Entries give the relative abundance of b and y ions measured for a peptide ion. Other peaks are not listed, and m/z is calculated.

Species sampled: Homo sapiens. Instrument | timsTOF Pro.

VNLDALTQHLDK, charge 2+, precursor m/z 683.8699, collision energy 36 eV
"214.119","619"[b2] "262.140","529"[y2] "375.224","420"[y3] "442.230","500"[b4] "512.283","759"[y4]
"513.267","999"[b5] "626.351","460"[b6] "640.341","969"[y5] "727.398","210"[b7] "741.389","829"[y6]
"854.473","330"[y7] "855.457","230"[b8] "925.510","669"[y8] "992.516","100"[b9] "1040.537","480"[y9]
"1153.621","599"[y10] "1267.664","100"[y11]

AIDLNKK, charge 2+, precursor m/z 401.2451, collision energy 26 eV
"275.208","999"[y2] "300.155","306"[b3] "389.251","386"[y3] "502.335","320"[y4] "617.362","306"[y5]
"730.446","519"[y6]

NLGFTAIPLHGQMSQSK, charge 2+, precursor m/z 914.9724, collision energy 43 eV
"228.134","291"[b2] "285.156","263"[b3] "362.203","636"[y3] "432.224","372"[b4] "449.235","390"[y4]
"533.272","445"[b5] "580.276","91"[y5] "604.309","963"[b6] "708.334","91"[y6] "717.393","554"[b7]
"765.356","963"[y7] "814.446","372"[b8] "902.415","182"[y8] "1015.499","481"[y9] "1064.589","345"[b10]
"1112.552","999"[y10] "1225.636","390"[y11] "1296.673","200"[y12]

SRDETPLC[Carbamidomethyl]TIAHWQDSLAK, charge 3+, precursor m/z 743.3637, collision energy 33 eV
"244.140","353"[b2] "331.234","552"[y3] "343.659","928"[b6^2+] "400.201","999"[b7^2+] "418.266","517"[y4]
"488.210","752"[b4] "492.749","623"[y8^2+] "530.740","870"[b9^2+] "533.293","917"[y5] "587.282","529"[b10^2+]
"589.258","740"[b5] "622.801","482"[b11^2+] "661.352","353"[y6] "691.330","928"[b12^2+] "715.348","529"[y12^2+]
"784.370","306"[b13^2+] "799.394","259"[b7] "820.417","353"[y14^2+] "847.431","494"[y7] "848.399","118"[b14^2+]
"905.912","776"[b15^2+] "949.429","411"[b16^2+] "984.490","247"[y8] "992.975","141"[y17^2+] "1005.971","423"[b17^2+]
"1041.489","517"[b18^2+] "1055.527","552"[y9] "1060.473","259"[b9] "1071.026","681"[y18^2+] "1168.611","141"[y10]
"1173.557","505"[b10] "1244.594","129"[b11]

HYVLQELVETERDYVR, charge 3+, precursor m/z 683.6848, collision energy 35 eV
"301.130","999"[b2] "321.174","975"[b5^2+] "400.198","333"[b3] "437.251","131"[y3] "442.237","690"[b7^2+]
"513.282","369"[b4] "552.278","357"[y4] "640.336","690"[y10^2+] "641.341","333"[b5] "704.857","309"[y11^2+]
"768.886","630"[y12^2+] "770.383","262"[b6] "825.428","606"[y13^2+] "874.963","666"[y14^2+] "883.467","440"[b7]
"938.469","547"[y7] "956.494","595"[y15^2+]

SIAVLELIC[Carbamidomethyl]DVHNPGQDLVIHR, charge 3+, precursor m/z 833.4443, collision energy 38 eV
"201.123","481"[b2] "272.160","763"[b3] "312.178","829"[y2] "371.229","519"[b4] "425.262","207"[y3]
"484.313","547"[b5] "517.791","302"[y9^2+] "524.330","198"[y4] "574.812","509"[y10^2+] "613.356","537"[b6]
"637.414","386"[y5] "643.342","754"[y11^2+] "692.876","302"[y12^2+] "726.440","999"[b7] "732.879","509"[b13^2+]
"750.389","339"[y13^2+] "752.441","490"[y6] "830.405","509"[y14^2+] "839.524","226"[b8] "880.500","207"[y7]
"886.947","547"[y15^2+] "937.521","396"[y8] "943.489","754"[y16^2+] "1008.010","603"[y17^2+] "1034.574","594"[y9]
"1064.552","867"[y18^2+] "1114.086","471"[y19^2+] "1114.581","537"[b10] "1148.617","490"[y10] "1149.605","735"[y20^2+]
"1285.676","198"[y11]

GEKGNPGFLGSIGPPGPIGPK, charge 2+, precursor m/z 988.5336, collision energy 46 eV
"244.166","777"[y2] "568.345","999"[y6] "640.305","714"[b7] "957.479","634"[b10] "1408.722","824"[b15]

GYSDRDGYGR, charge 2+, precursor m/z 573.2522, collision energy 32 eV
"232.140","771"[y2] "395.204","946"[y3] "452.225","999"[y4] "567.252","789"[y5] "579.252","771"[b5]
"694.279","771"[b6] "751.301","789"[b7] "914.364","789"[b8] "971.385","456"[b9]

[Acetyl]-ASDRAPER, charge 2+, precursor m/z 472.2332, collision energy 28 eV
"304.162","311"[y2] "401.214","999"[y3] "472.215","548"[b4] "472.251","512"[y4] "543.252","408"[b5]
"640.305","207"[b6] "743.379","353"[y6] "769.348","360"[b7]

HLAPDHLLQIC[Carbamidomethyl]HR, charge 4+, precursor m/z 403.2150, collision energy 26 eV
"251.150","435"[b2] "312.178","469"[y2] "322.187","257"[b3] "336.167","374"[b6^2+] "392.709","502"[b7^2+]
"449.251","290"[b8^2+] "472.209","999"[y3] "534.267","469"[b5] "538.793","290"[y8^2+] "585.293","463"[y4]
"671.326","714"[b6] "713.351","218"[y5] "826.435","156"[y6] "939.519","273"[y7]

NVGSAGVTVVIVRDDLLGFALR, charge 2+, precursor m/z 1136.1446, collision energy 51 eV
"563.330","836"[y5] "585.299","489"[b7] "686.347","999"[b8] "789.498","795"[y7] "904.525","204"[y8]